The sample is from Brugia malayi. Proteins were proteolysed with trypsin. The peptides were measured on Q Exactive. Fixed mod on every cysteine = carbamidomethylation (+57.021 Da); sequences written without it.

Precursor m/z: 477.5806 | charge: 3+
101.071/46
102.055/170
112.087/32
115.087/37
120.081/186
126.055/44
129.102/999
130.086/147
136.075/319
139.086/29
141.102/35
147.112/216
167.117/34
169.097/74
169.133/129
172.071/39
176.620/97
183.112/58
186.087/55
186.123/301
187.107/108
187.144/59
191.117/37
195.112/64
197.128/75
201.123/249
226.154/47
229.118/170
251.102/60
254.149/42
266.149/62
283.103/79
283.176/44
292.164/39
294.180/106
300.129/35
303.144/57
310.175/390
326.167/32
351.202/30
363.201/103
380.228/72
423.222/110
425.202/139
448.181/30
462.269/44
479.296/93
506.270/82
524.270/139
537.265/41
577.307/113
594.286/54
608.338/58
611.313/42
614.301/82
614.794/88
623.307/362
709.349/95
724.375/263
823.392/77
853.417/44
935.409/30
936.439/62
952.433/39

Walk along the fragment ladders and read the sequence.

Charge 3+ and m/z 477.5806 put the neutral mass of the precursor at 1429.720 Da.

y ladder (C-terminus first), start = water + proton (19.018):
y1 147.112: +128.094 = K
y2 310.175: +163.063 = Y
y3 425.202: +115.027 = D
y4 524.270: +99.068 = V
y6 709.349: +185.079 = a gap (could be A + N, or G + Q, in either order)
y7 823.392: +114.043 = N
y8 952.433: +129.041 = E
Final y -> MH+: 478.29 = a gap of unknown composition

b ladder, starting at 1.007 for a proton, read from the N-terminus:
b2 186.123: +185.116 = a gap (could be G + K, in either order)
b3 283.176: +97.053 = P
b4 380.228: +97.052 = P
b5 479.296: +99.068 = V
b6 608.338: +129.042 = E

So far the sequence reads {185.116}PPVEN{185.079}VDYK, with masses in place of the unread parts.

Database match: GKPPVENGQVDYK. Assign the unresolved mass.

GK accounts for the 185.116 gap (calc. 185.116).
GQ accounts for the 185.079 gap (calc. 185.080).
Calculated mass 1429.720 Da; observed 1429.720 Da.

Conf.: 99%
Ion assignments:
101.071  Q immonium
102.055  E immonium
129.102  y1-H2O
130.086  y1-NH3
136.075  Y immonium
147.112  y1
167.117  internal-PP-CO
169.097  b2-NH3
169.133  internal-PV-CO
172.071  internal-NG
186.087  internal-GQ
186.123  b2
195.112  internal-PP
197.128  internal-PV
226.154  internal-KP
266.149  b3-NH3
283.176  b3
292.164  y2-H2O
294.180  internal-PPV
300.129  internal-NGQ
310.175  y2
363.201  b4-NH3
380.228  b4
423.222  internal-PPVE
425.202  y3
462.269  b5-NH3
479.296  b5
524.270  y4
537.265  internal-PPVEN
594.286  internal-PPVENG
608.338  b6
614.301  y11-H2O^2
614.794  y11-NH3^2
623.307  y11^2
709.349  y6
823.392  y7
935.409  y8-NH3
952.433  y8
Probable co-eluting peptide: VEFAYRPA, charge 2, m/z 476.75; its peaks: y2 187.107, b2 229.118, y4 506.270, y5 577.307, y6 724.375, y7 853.417